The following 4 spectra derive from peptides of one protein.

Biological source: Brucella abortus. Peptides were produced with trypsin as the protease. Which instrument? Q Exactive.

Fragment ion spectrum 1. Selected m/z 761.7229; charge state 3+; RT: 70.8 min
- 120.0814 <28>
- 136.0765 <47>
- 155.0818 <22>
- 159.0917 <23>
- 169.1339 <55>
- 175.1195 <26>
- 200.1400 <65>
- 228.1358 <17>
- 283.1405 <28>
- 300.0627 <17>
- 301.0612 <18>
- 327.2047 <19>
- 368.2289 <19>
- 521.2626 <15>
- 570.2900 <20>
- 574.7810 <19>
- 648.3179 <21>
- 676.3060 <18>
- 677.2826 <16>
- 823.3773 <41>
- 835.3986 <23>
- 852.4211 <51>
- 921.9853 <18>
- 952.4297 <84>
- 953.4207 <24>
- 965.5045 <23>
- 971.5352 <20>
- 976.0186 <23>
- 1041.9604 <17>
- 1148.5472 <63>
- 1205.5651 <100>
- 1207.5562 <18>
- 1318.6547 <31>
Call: NLVNEPANILGPVEFAEEAEK
Match confidence: confident
Explained peaks:
| m/z | ion |
|---|---|
| 676.3060 | y6 |
| 823.3773 | y7 |
| 952.4297 | y8 |
| 1148.5472 | y10 |
| 574.7810 | y10^2 |
| 1205.5651 | y11 |
| 1318.6547 | y12 |
| 228.1358 | b2 |
| 327.2047 | b3 |
| 570.2900 | b5 |
| 852.4211 | b8 |
| 965.5045 | b9 |
| 835.3986 | b8-NH3 |
| 200.1400 | a2 |
| 155.0818 | int. GP |
| 283.1405 | int. PAN |
| 120.0814 | Imm-F |

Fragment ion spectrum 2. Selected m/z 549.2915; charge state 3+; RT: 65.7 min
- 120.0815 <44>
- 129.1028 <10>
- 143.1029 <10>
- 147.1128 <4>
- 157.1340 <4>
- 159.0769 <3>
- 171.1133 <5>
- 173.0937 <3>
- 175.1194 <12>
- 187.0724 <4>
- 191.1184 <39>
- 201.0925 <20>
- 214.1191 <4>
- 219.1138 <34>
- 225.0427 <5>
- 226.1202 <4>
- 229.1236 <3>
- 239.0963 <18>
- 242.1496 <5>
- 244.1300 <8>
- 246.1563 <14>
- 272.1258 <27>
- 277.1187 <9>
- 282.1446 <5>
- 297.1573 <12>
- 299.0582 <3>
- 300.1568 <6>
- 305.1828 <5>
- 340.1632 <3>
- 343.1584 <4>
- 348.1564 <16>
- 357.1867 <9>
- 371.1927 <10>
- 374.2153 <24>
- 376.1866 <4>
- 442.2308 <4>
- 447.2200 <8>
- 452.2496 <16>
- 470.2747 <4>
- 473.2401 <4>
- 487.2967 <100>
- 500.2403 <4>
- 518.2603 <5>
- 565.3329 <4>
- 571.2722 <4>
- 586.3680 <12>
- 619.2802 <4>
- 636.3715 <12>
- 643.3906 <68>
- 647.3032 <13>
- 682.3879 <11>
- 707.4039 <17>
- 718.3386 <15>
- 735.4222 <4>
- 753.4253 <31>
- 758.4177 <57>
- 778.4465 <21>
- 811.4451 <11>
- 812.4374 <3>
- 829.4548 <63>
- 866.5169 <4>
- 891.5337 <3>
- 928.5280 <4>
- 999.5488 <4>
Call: AFEVAEAVADGVIQAR
Match confidence: confident
Explained peaks:
| m/z | ion |
|---|---|
| 175.1194 | y1 |
| 246.1563 | y2 |
| 374.2153 | y3 |
| 487.2967 | y4 |
| 586.3680 | y5 |
| 643.3906 | y6 |
| 758.4177 | y7 |
| 829.4548 | y8 |
| 928.5280 | y9 |
| 999.5488 | y10 |
| 219.1138 | b2 |
| 348.1564 | b3 |
| 447.2200 | b4 |
| 518.2603 | b5 |
| 647.3032 | b6 |
| 718.3386 | b7 |
| 357.1867 | y3-NH3 |
| 470.2747 | y4-NH3 |
| 811.4451 | y8-H2O |
| 812.4374 | y8-NH3 |
| 191.1184 | a2 |
| 159.0769 | int. AD-CO |
| 171.1133 | int. VA |
| 187.0724 | int. AD |
| 242.1496 | int. IQ |
| 272.1258 | int. AEA |
| 277.1187 | int. FE |
| 282.1446 | int. EVA-H2O |
| 300.1568 | int. EVA |
| 371.1927 | int. VAEA |
| 376.1866 | int. FEV |
| 120.0815 | Imm-F |

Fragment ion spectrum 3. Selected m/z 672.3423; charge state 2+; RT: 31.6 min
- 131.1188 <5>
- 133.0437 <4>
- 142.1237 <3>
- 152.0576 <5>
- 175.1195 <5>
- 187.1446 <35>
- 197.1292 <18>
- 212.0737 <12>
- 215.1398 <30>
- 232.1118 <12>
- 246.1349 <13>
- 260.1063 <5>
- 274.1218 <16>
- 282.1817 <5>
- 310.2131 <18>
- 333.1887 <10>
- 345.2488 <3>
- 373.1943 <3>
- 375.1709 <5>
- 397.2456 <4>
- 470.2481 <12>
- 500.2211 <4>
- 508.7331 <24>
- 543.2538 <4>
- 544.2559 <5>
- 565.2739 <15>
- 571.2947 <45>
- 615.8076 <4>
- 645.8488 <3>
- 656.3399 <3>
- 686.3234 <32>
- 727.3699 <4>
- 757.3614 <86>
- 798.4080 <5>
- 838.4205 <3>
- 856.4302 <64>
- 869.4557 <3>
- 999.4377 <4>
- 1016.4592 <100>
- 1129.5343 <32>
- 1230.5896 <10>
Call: ITIC(+57.02)VADTHSAR
Match confidence: confident
Explained peaks:
| m/z | ion |
|---|---|
| 175.1195 | y1 |
| 333.1887 | y3 |
| 470.2481 | y4 |
| 571.2947 | y5 |
| 686.3234 | y6 |
| 757.3614 | y7 |
| 856.4302 | y8 |
| 1016.4592 | y9 |
| 508.7331 | y9^2 |
| 1129.5343 | y10 |
| 565.2739 | y10^2 |
| 1230.5896 | y11 |
| 215.1398 | b2 |
| 838.4205 | y8-H2O |
| 999.4377 | y9-NH3 |
| 500.2211 | y9-NH3^2 |
| 197.1292 | b2-H2O |
| 310.2131 | b3-H2O |
| 187.1446 | a2 |
| 232.1118 | int. C(+57.02)V-CO |
| 260.1063 | int. C(+57.02)V |
| 274.1218 | int. IC(+57.02) |
| 373.1943 | int. IC(+57.02)V |
| 375.1709 | int. TIC(+57.02) |
| 133.0437 | Imm-C(cam) |

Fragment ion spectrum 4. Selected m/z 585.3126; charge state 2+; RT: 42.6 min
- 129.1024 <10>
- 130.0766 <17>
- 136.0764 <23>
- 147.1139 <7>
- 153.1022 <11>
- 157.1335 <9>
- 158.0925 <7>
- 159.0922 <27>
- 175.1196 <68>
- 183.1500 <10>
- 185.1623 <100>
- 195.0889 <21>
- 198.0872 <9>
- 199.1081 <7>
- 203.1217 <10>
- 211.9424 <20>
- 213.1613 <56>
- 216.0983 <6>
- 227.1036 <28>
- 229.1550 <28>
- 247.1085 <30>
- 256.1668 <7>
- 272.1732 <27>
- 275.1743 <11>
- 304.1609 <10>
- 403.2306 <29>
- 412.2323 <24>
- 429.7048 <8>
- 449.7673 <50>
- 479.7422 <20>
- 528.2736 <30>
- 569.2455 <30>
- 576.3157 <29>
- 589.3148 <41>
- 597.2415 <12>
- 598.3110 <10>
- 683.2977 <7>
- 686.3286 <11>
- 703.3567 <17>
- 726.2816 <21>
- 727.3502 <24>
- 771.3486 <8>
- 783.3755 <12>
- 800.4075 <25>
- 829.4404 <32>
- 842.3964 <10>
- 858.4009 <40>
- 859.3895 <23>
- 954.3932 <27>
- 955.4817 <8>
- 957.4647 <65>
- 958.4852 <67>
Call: LVVMEWHGAK
Match confidence: confident
Explained peaks:
| m/z | ion |
|---|---|
| 147.1139 | y1 |
| 275.1743 | y3 |
| 412.2323 | y4 |
| 598.3110 | y5 |
| 727.3502 | y6 |
| 858.4009 | y7 |
| 429.7048 | y7^2 |
| 957.4647 | y8 |
| 213.1613 | b2 |
| 129.1024 | y1-H2O |
| 185.1623 | a2 |
| 576.3157 | prec-H2O^2 |
| 159.0922 | Imm-W |

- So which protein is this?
  Probable cytosol aminopeptidase (pepA, Q57E51).

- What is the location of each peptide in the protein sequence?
  ITICVADTHSAR (157-168), AFEVAEAVADGVIQAR (170-185), NLVNEPANILGPVEFAEEAEK (186-206), LVVMEWHGAK (243-252).

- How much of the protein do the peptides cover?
  Residue count: 59 covered of 497 total (12%).